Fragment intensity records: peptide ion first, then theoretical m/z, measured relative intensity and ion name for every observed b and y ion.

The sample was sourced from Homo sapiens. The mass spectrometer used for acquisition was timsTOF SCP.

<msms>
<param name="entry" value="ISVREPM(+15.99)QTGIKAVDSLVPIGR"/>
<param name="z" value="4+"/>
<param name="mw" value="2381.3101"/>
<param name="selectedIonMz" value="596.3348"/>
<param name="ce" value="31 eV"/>
<mz>221.64 345.22 415.22 442.28 541.35 585.34 662.90 682.39 713.42 714.39 741.46 763.92 777.45 850.97 856.49 955.56 957.48 1026.59</mz>
<intensity>253 412 52 1000 402 299 119 144 495 165 144 387 247 366 211 46 232 46</intensity>
<annotation>"y_4^2" "y_3" "b_7^2" "y_4" "y_5" "b_5" "y_13^2" "b_6" "y_14^2" "b_13^2" "y_7" "b_14^2" "y_15^2" "y_16^2" "y_8" "y_9" "b_8" "y_10"</annotation>
</msms>

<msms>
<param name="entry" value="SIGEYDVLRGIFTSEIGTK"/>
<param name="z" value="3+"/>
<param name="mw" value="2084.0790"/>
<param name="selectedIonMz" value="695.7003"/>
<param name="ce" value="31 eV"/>
<mz>305.18 387.19 547.31 665.28 710.91 735.39 768.43 849.96 882.46 914.48 942.99</mz>
<intensity>770 942 471 425 678 931 1000 782 552 839 1000</intensity>
<annotation>"y_3" "b_4" "y_5" "b_6" "y_13^2" "y_7" "y_14^2" "y_15^2" "y_8" "y_16^2" "y_17^2"</annotation>
</msms>

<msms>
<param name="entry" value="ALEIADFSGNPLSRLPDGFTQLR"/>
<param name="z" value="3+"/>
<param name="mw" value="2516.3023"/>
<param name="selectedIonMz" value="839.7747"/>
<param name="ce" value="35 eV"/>
<mz>314.17 427.26 467.24 498.29 517.31 523.79 601.84 613.32 645.35 664.38 721.40 736.38 750.42 760.39 792.92 807.44 835.95 836.43 841.45 847.42 879.47 933.48 953.00 1010.52 1018.48 1046.03 1046.56 1102.58</mz>
<intensity>510 571 796 418 796 755 1000 439 775 827 979 306 612 521 286 500 786 439 898 235 918 888 582 898 490 561 602 428</intensity>
<annotation>"b_3" "b_4" "y_8^2" "b_5" "y_4" "y_9^2" "y_10^2" "b_6" "y_11^2" "y_5" "y_6" "b_14^2" "y_13^2" "b_7" "b_15^2" "y_14^2" "y_15^2" "y_7" "b_16^2" "b_8" "y_16^2" "y_8" "y_17^2" "y_18^2" "b_10" "y_19^2" "y_9" "y_20^2"</annotation>
</msms>

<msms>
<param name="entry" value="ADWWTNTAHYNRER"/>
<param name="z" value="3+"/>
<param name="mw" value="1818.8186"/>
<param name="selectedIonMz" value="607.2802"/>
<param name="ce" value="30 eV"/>
<mz>304.16 373.15 437.72 473.24 523.76 559.23 574.31 580.78 631.31 660.28 724.34 737.37 817.38 874.90 945.46</mz>
<intensity>367 267 433 539 722 350 272 422 883 172 1000 100 706 622 244</intensity>
<annotation>"y_2" "b_3" "y_6^2" "y_7^2" "y_8^2" "b_4" "y_4" "y_9^2" "y_10^2" "b_5" "y_11^2" "y_5" "y_12^2" "y_13^2" "y_7"</annotation>
</msms>